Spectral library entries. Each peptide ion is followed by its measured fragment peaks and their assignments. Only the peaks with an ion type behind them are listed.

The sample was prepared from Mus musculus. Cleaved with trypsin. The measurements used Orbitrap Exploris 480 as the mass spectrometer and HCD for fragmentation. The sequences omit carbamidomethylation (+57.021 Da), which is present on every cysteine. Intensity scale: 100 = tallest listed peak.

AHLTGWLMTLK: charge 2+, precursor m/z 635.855
110.071	43	imm(H)
129.103	35	y(1)-H2O
130.087	8	y(1)-NH3
147.113	18	y(1)
159.093	6	imm(W)
181.109	17	a(2)
209.104	100	b(2)
260.198	10	y(2)
322.188	26	b(3)
492.286	10	y(4)
591.328	7	y(10)-H2O²⁺
600.335	21	y(10)²⁺
779.423	10	b(7)
848.470	20	y(7)
949.520	35	y(8)
1062.604	62	y(9)
Probability correct: 99%

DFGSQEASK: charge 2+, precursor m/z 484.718
120.081	47	imm(F)
129.102	17	y(1)-H2O
130.086	4	y(1)-NH3
147.113	12	y(1)
234.145	7	y(2)
235.108	100	a(2)
263.103	8	b(2)
305.182	8	y(3)
562.288	4	y(5)
649.315	11	y(6)
688.328	7	y(7)-H2O
706.337	81	y(7)
Probability correct: 90%

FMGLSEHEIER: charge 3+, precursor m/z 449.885
110.071	16	imm(H)
120.081	100	imm(F)
175.119	46	y(1)
251.122	43	a(2)
342.174	22	y(5)²⁺
417.243	8	y(3)
506.759	11	y(8)²⁺
535.266	60	y(9)²⁺
546.291	15	y(4)
600.789	26	y(10)²⁺
666.325	13	y(5)-NH3
683.352	20	y(5)
812.394	9	y(6)
899.422	29	y(7)
Probability correct: 99%